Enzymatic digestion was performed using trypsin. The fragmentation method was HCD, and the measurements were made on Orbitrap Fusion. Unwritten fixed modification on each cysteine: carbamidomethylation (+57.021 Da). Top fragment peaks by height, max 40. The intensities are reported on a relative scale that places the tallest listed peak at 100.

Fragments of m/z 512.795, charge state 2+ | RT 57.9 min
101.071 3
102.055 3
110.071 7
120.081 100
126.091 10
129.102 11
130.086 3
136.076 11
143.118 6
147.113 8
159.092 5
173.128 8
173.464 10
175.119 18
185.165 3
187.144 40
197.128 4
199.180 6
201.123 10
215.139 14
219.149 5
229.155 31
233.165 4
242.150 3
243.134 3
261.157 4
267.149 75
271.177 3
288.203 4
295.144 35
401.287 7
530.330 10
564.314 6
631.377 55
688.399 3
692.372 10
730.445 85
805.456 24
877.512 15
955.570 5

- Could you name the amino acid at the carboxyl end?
  R (arginine).

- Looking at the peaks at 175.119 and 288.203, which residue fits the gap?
  The difference is 113.084, which corresponds to leucine or isoleucine (L/I), residue mass 113.084.

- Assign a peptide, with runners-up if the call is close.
  1) FFVTEIIR, probability 99%

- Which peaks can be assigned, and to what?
  175.119: y1, 288.203: y2, 401.287: y3, 530.330: y4, 631.377: y5, 730.445: y6, 877.512: y7, 295.144: b2, 271.177: y2-NH3, 267.149: a2, 173.128: internal VT-CO, 201.123: internal VT, 215.139: internal EI-CO, 243.134: internal EI, 102.055: immonium E, 120.081: immonium F